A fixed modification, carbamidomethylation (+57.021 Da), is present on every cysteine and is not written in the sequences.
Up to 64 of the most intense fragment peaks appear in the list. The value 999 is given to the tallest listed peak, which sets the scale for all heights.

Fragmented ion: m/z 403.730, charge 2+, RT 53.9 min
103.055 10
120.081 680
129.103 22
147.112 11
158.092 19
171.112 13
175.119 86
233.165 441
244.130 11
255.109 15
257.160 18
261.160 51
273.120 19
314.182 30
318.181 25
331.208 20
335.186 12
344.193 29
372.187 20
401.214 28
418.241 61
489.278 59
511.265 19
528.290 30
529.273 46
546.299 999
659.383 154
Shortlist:
  FLGASGVR: 99%
Formula: C36H59N11O10; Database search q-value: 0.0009; Measured neutral mass: 805.445 Da; Order not shown by the fragments: G6-V7
Interpreted peaks: [(120.081, "immonium F"), (158.092, "y1-NH3"), (171.112, "internal LG"), (175.119, "y1"), (233.165, "a2"), (244.130, "internal SGV"), (257.160, "y2-NH3"), (261.160, "b2"), (273.120, "internal GASG"), (314.182, "y3-NH3"), (318.181, "b3"), (331.208, "y3"), (401.214, "y4-NH3"), (418.241, "y4"), (489.278, "y5"), (528.290, "y6-H2O"), (529.273, "y6-NH3"), (546.299, "y6"), (659.383, "y7")]

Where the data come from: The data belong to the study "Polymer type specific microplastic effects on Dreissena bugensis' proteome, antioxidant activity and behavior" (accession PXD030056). The sample was taken from Dreissena rostriformis bugensis. The sample: material: digestive gland. Peptides were produced with trypsin as the protease. MS used: Q Exactive HF-X.